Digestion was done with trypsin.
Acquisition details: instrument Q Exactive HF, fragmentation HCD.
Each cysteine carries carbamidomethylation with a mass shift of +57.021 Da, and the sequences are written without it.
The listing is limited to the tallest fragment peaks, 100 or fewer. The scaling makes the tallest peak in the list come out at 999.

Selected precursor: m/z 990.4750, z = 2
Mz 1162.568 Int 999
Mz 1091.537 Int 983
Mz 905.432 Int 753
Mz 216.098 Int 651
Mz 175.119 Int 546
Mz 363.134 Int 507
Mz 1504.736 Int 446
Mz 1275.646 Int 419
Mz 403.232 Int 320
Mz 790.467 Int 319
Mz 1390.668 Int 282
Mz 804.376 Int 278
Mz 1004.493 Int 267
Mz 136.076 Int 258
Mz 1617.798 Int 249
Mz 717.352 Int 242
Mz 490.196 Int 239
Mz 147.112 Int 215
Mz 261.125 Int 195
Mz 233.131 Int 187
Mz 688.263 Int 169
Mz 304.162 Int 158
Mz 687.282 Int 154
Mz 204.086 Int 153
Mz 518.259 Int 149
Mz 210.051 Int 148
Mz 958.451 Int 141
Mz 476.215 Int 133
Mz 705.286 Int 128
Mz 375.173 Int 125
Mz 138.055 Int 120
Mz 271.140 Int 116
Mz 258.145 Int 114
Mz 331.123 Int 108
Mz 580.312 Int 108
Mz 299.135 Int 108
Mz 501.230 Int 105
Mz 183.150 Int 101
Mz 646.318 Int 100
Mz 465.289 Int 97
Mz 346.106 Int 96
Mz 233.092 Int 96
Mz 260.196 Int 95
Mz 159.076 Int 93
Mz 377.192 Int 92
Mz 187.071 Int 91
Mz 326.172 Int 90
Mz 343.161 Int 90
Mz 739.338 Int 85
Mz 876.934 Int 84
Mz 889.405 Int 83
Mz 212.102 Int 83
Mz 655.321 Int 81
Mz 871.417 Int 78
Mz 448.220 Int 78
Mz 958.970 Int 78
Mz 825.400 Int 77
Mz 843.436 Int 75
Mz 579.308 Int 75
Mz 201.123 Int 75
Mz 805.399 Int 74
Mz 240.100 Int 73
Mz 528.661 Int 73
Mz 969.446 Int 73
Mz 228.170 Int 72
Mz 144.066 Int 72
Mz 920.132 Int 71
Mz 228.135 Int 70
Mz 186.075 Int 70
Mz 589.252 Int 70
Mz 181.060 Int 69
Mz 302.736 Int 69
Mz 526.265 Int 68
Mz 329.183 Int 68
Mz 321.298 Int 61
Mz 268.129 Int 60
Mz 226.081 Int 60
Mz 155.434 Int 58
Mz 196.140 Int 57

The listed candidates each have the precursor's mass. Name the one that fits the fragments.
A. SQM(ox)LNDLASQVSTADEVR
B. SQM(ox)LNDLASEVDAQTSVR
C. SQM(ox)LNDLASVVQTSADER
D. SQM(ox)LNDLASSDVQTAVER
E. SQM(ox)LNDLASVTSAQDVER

Option E. The counts of b and y ions that match are 15 for A, 13 for B, 15 for C, 15 for D and 20 for E.

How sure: 99%
Annotated peaks:
ion	m/z
y11	1162.568
y10	1091.537
y8	905.432
b2	216.098
y1	175.119
b3	363.134
y14	1504.736
y12	1275.646
y3	403.232
y13	1390.668
y7	804.376
y9	1004.493
y15	1617.798
y6	717.352
internal M(ox)LND	490.196
internal M(ox)L	261.125
internal M(ox)L-CO	233.131
b6-NH3	688.263
y2	304.162
b6-H2O	687.282
y4	518.259
b4	476.215
b6	705.286
internal ASV	258.145
b3-CH4SO	299.135
y4-NH3	501.230
y5	646.318
b3-NH3	346.106
internal AS	159.076
internal LND	343.161
b8	889.405
a4	448.220
internal VT	201.123
internal LN	228.135
b5-CH4SO	526.265